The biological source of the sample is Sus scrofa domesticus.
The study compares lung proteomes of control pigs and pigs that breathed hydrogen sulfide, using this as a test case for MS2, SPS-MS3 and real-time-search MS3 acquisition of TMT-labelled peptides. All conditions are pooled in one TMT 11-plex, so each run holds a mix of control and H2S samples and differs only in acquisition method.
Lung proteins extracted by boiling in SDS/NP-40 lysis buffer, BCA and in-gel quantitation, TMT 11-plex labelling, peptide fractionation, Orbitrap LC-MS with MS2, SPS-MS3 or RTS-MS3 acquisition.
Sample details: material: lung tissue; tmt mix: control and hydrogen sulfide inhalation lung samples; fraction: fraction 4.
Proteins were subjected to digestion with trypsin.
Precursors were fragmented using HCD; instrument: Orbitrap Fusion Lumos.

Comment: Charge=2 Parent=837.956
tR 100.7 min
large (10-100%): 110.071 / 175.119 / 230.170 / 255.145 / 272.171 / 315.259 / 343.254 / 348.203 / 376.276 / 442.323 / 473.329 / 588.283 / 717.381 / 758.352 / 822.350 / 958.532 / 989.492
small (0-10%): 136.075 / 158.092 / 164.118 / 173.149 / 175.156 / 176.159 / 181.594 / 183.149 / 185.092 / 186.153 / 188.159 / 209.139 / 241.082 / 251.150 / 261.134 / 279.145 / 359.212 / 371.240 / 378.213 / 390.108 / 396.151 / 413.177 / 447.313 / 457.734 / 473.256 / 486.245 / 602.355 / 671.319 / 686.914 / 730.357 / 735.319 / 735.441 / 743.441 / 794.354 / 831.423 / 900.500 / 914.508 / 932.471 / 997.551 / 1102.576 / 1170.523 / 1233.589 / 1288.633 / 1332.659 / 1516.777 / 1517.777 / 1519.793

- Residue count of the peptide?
  13 residues in total.

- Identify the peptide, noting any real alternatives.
  * (tmt)-IVC(cam)DNTGITTVPR | 99%

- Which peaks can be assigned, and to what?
  175.119 y1 | 272.171 y2 | 371.240 y3 | 743.441 y7 | 958.532 y9 | 1233.589 y11 | 1332.659 y12 | 343.254 b1 | 442.323 b2 | 602.355 b3 | 717.381 b4 | 831.423 b5 | 932.471 b6 | 989.492 b7 | 1102.576 b8 | 158.092 y1-NH3 | 255.145 y2-NH3 | 315.259 a1 | 390.108 int C(cam)DN | 230.170 intact tag

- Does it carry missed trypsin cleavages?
  The peptide contains none.

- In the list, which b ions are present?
  b1, b2, b3, b4, b5, b6, b7 and b8.

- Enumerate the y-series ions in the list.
  y1, y2, y3, y7, y9, y11 and y12.